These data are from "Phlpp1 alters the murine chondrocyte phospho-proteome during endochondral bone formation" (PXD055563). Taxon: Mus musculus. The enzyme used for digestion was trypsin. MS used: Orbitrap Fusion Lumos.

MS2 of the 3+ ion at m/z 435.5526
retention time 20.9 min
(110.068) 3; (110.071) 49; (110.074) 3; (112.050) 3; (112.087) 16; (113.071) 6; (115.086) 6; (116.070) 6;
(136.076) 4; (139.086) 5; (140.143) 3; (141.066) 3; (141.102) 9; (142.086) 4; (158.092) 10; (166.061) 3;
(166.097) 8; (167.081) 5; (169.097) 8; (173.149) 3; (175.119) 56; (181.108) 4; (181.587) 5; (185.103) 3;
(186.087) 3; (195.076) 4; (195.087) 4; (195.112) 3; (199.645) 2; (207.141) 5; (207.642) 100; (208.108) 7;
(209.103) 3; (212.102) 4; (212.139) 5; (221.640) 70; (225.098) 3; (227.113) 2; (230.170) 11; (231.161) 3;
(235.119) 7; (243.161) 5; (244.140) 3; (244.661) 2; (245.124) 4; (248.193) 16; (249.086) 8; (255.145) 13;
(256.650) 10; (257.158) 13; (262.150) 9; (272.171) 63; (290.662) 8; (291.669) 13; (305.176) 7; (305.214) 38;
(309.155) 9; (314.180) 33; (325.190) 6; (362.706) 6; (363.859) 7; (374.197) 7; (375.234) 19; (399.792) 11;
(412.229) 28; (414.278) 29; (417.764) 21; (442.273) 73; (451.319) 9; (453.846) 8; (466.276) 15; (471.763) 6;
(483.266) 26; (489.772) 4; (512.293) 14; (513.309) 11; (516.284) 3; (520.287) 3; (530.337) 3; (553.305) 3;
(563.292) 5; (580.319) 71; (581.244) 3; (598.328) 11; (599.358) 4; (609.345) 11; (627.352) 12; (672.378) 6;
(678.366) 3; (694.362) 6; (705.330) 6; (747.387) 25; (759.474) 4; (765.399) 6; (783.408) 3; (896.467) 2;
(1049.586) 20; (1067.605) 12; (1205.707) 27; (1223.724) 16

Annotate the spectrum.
[(110.071, "imm(H)"), (112.087, "imm(R-NH3)"), (141.102, "internal PA-CO"), (158.092, "y1-NH3"), (169.097, "internal PA"), (175.119, "y1"), (186.087, "internal AN"), (212.102, "internal NP"), (221.640, "b1^2+"), (255.145, "y2-NH3"), (257.158, "b2^2+"), (272.171, "y2"), (290.662, "y6-H3PO4^2+"), (305.176, "b3-H2O^2+"), (305.214, "whole tag"), (314.180, "b3^2+"), (362.706, "b4^2+"), (412.229, "y4-H3PO4"), (414.278, "a1"), (442.273, "b1"), (483.266, "y5-H3PO4"), (513.309, "b2"), (580.319, "y6-H3PO4"), (581.244, "y5"), (599.358, "a3"), (609.345, "b3-H2O"), (627.352, "b3"), (694.362, "y7-H3PO4"), (765.399, "y8-H3PO4")]

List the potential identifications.
(tmtpro)-HANPAAS(ph)PR
Confidence in the match: 0.99
Next best: none close

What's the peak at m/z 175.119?
The identity of the m/z 175.119 peak is y1: the last residue (R), charge 1+.